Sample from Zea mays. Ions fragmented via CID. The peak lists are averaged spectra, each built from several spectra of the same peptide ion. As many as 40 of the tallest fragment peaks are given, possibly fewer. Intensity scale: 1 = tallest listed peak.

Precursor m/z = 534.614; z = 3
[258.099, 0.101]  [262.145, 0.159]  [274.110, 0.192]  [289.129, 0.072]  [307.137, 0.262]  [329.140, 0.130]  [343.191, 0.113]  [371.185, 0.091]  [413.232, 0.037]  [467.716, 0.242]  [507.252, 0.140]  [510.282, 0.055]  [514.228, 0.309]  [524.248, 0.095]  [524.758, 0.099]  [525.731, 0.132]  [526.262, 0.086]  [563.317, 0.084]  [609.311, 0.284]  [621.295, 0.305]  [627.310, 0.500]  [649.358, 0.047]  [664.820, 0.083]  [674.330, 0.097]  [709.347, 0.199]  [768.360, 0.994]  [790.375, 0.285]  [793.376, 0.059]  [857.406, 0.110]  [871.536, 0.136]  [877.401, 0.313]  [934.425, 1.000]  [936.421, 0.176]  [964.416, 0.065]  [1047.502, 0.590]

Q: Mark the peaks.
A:
AEG internal	258.099
y2	262.145
AAEG internal	329.140
AEGL internal	371.185
EGLI internal	413.232
y8^2+	467.716
y4	514.228
y9^2+	524.248
y9^2+ iso1	524.758
y11^2+	609.311
y5	627.310
y12-18^2+	664.820
y13^2+	709.347
y6	790.375
y7	877.401
y8	934.425
y9	1047.502

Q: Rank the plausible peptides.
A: LAAEGLIGSYIHDSR (99%)

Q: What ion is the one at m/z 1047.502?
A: m/z: 1047.502 | Ion: y9 | Description: the last 9 residues (IGSYIHDSR), charge 1+

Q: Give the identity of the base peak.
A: m/z 934.425 corresponds to y8, i.e. the last 8 residues (GSYIHDSR), charge 1+.

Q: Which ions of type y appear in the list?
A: y2, y4, y5, y6, y7, y8, y9, y11 and y13.